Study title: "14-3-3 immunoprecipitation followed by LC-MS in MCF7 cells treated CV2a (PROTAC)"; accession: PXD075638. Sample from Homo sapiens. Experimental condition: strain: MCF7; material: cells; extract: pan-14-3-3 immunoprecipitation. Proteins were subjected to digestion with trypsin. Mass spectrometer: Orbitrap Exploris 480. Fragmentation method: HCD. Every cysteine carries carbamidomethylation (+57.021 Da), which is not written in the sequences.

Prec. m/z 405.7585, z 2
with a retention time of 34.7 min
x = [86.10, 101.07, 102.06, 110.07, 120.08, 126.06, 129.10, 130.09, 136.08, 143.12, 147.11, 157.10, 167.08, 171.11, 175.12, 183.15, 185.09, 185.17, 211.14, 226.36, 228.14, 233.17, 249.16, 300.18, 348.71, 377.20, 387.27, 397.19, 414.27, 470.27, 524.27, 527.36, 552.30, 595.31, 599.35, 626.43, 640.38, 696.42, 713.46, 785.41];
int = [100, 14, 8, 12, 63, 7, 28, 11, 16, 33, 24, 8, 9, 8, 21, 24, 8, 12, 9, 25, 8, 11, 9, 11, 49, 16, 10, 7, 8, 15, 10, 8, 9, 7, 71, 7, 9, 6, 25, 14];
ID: PSVLGPLK, 99%
PTMs: none
Calculated monoisotopic mass: 809.5011 Da
Explained intensity: 32%
Bonds covered: 5 of 7
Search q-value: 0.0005
Observed mass: 809.502 Da
Order not fixed by the main ion series: G5-L7
Peak annotations:
86.10  imm L/I
129.10  y1-H2O
130.09  y1-NH3
147.11  y1
157.10  a2
167.08  b2-H2O
185.09  b2
414.27  y4
527.36  y5
626.43  y6
696.42  y7-NH3
713.46  y7